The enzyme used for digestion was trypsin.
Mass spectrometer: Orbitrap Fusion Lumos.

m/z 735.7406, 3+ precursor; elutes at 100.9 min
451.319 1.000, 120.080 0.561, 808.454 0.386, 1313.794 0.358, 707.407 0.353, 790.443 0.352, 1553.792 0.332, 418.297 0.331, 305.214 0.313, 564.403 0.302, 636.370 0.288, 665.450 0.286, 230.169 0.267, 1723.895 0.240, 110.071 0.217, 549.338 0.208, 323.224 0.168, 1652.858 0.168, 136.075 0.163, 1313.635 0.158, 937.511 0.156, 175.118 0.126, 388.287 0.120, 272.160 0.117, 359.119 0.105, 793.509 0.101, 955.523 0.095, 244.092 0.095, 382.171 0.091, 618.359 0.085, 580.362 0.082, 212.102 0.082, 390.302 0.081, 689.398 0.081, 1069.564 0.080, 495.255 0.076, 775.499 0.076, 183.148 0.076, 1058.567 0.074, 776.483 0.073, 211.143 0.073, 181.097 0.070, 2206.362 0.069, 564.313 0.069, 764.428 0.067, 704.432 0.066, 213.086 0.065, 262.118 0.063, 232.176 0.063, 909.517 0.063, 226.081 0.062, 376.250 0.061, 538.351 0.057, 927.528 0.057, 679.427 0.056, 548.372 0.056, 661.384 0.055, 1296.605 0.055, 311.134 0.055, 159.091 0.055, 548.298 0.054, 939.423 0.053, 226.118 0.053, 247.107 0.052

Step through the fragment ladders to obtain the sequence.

Converting the precursor at m/z 735.7406 (3+) to neutral mass gives 2204.200 Da.

Here is the y series, read from the C-terminus and starting from water plus a proton (19.018):
y1 451.319: +432.301 = K(+304.21)
y2 564.403: +113.084 = L/I
y3 665.450: +101.047 = T
y4 793.509: +128.059 = Q
What remains between the final y ion and the whole peptide (MH+)? 1411.70 = an open gap

b series | from N-terminus | start H+ (1.007):
b1 418.297: +417.290 = L/I with the terminal +304.21
b2 549.338: +131.041 = M
b3 636.370: +87.032 = S
b4 707.407: +71.037 = A
b5 808.454: +101.047 = T
b6 955.523: +147.069 = F
b7 1069.564: +114.041 = N
b9 1313.635: +244.071 = tentatively D + E, or M(+15.99) + P, order unknown

Across the two ladders, b 1313.635 to the complement of y 793.509: 99.07 = V

That gives (+304.21)-LMSATFN<gap 244.071>VQTLK(+304.21); these steps do not settle the rest. L = Leu or Ile.

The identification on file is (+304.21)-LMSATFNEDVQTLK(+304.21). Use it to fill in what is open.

244.071 Da is ED, whose residues add up to 244.070.
Its calculated mass is 2204.201 Da, and the precursor gives 2204.200.

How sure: 99%
Labelled peaks: 120.080 [Imm-F] | 226.081 [internal NE-18] | 244.092 [internal NE] | 262.118 [internal FN] | 305.214 [intact tag] | 359.119 [internal NED] | 390.302 [a1] | 418.297 [b1] | 451.319 [y1] | 549.338 [b2] | 564.403 [y2] | 618.359 [b3-18] | 636.370 [b3] | 665.450 [y3] | 689.398 [b4-18] | 707.407 [b4] | 775.499 [y4-18] | 776.483 [y4-17] | 790.443 [b5-18] | 793.509 [y4] | 808.454 [b5] | 927.528 [a6] | 937.511 [b6-18] | 955.523 [b6] | 1069.564 [b7] | 1296.605 [b9-17] | 1313.635 [b9]